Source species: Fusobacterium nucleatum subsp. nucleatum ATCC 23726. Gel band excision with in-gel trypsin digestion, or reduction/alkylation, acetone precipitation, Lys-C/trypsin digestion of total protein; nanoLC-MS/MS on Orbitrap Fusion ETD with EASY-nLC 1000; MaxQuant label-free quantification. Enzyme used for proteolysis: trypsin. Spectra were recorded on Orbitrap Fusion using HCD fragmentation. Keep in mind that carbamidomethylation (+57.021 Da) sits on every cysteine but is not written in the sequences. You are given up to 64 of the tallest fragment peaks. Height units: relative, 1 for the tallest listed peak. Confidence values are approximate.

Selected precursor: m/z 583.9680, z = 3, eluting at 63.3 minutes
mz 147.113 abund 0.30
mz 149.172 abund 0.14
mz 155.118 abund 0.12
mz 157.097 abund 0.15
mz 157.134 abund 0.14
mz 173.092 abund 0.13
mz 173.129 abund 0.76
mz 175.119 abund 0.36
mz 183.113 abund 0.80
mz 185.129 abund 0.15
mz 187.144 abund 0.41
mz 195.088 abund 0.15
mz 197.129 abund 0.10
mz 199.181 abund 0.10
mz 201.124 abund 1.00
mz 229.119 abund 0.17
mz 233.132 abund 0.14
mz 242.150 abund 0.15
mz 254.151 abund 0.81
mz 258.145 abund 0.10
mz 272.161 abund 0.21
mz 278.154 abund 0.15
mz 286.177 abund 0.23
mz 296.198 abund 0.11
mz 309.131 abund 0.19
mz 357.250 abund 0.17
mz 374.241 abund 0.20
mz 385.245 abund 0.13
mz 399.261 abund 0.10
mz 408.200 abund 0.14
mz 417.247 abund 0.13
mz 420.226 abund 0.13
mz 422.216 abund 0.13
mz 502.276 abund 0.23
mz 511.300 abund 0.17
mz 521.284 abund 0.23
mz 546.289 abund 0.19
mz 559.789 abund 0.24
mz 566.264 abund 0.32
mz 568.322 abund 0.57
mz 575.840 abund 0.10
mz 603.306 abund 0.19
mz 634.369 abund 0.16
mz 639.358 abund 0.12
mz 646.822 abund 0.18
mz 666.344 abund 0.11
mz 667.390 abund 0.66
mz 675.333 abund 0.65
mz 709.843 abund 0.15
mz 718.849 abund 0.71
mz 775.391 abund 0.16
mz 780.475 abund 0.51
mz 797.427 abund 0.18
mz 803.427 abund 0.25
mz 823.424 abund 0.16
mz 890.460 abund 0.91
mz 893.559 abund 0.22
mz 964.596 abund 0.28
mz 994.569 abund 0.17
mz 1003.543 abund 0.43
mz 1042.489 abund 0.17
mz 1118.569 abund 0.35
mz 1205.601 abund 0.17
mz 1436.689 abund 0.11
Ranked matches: {"VTISGSSN[Deamidated]LSKEEIER": "confident, 99%"}
Modifications: deamidation on N8
Molecular formula: C72H124N20O30
Precursor mass error: +1.7 ppm
Intensity explained: 48%
From protein: Chaperone protein DnaK (dnaK, Q8RH05)
Residues: 470-485
Stretches of unproven order: V1-T2, S4-G5, I14-E15
Fragment assignments: b2 = 201.124; y7 = 890.460; b2-H2O = 183.113; a2 = 173.129; y13++ = 718.849; y5 = 675.333; y8 = 1003.543; y1 = 175.119; y9 = 1118.569; y6 = 803.427; y9++ = 559.789; y8++ = 502.276; y4 = 546.289; y10++ = 603.306; y11++ = 646.822; y10 = 1205.601; internal N[Deamidated]L = 229.119; y14++ = 775.391; y13-H2O++ = 709.843; y3 = 417.247; b3-H2O = 296.198; y13 = 1436.689; internal KE = 258.145